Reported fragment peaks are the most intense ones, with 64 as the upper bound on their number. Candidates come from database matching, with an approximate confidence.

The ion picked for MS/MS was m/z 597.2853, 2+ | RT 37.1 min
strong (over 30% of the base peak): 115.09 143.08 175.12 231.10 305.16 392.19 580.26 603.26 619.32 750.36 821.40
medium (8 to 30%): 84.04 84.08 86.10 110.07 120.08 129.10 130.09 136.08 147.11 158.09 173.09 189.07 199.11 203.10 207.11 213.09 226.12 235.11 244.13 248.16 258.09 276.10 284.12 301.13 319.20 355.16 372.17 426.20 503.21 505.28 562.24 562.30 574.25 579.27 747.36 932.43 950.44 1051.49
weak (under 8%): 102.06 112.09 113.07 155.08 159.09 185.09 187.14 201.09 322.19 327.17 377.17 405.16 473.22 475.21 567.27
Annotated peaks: y1 +K (147.11), y2 +T (248.16), y3 +A (319.20), y4 +W (505.28), y5 +G (562.30), y6 +G (619.32), y7 +M (750.36), y8 +A (821.40), y9 +E (950.44), y10 +T (1051.49), b2 +AA (143.08), b3 +T (244.13), y1-H2O (129.10), y1-NH3 (130.09), y9-H2O (932.43), b3-H2O (226.12), b4-H2O (355.16), b5-H2O (426.20), a2 (115.09), AT-H2O internal (155.08), AT internal (173.09), MG internal (189.07), EA internal (201.09), TE-CO internal (203.10), TE-H2O internal (213.09), TE internal (231.10), GGW internal (301.13), GGWA internal (372.17), immonium E-H2O (84.04), immonium K-NH3 (84.08), immonium E (102.06), immonium W (159.09)
Proposed peptide: AATEAMGGWATK, probability 99%
Molecular formula: C51H80N14O17S
Monoisotopic mass: 1192.5547 Da
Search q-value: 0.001
Precursor neutral mass: 1192.556 Da
Residues whose order the peaks leave open: none

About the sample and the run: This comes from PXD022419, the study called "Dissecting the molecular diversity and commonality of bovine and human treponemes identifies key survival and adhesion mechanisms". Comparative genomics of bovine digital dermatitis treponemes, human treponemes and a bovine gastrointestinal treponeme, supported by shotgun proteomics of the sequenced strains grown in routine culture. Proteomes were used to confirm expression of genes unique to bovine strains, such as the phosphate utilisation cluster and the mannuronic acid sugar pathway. Cleavage enzyme: trypsin. The peptides were measured on Q Exactive.